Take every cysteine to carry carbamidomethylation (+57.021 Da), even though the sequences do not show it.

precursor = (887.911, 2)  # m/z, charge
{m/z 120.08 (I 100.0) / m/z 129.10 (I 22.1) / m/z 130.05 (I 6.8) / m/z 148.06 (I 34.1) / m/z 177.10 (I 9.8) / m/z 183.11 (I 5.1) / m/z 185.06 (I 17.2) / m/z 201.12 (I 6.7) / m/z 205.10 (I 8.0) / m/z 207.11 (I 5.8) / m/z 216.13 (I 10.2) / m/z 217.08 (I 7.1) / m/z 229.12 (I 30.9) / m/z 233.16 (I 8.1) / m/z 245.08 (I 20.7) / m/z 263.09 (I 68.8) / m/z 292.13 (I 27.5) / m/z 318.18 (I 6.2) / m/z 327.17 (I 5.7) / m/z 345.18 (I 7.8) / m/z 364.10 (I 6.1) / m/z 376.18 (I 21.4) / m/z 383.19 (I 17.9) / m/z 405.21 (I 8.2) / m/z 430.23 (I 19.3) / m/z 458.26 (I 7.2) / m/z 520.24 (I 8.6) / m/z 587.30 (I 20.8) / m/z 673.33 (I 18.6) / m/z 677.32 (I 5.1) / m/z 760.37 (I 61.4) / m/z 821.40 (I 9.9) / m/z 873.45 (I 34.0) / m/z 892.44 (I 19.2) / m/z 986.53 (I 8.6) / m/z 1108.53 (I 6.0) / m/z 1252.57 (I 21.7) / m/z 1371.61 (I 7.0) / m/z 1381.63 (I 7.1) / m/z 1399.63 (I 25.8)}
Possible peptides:
1. SKELESFASESGFLDE (secure)
Monoisotopic mass: 1773.7945 Da
Intensity explained: 67%
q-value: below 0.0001
Observed mass: 1773.807 Da
Order taken from the database: S1-K2, S6-F7, S9-E10, S11-G12
Peak annotations: 148.06 y1, 263.09 y2, 376.18 y3, 216.13 b2, 345.18 b3, 458.26 b4, 587.30 b5, 821.40 b7, 892.44 b8, 1108.53 b10, 1252.57 b12, 1399.63 b13, 130.05 y1-18, 245.08 y2-18, 327.17 b3-18, 1381.63 b13-18, 177.10 internal GF-28, 201.12 internal LD-28, 205.10 internal GF, 217.08 internal ES, 229.12 internal LD, 292.13 internal SGF, 318.18 internal GFL, 405.21 internal SGFL, 120.08 immonium F

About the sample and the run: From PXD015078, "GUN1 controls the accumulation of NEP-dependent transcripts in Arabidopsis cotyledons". Biological source: Arabidopsis thaliana. Digested with trypsin. Acquisition was done on Q Exactive.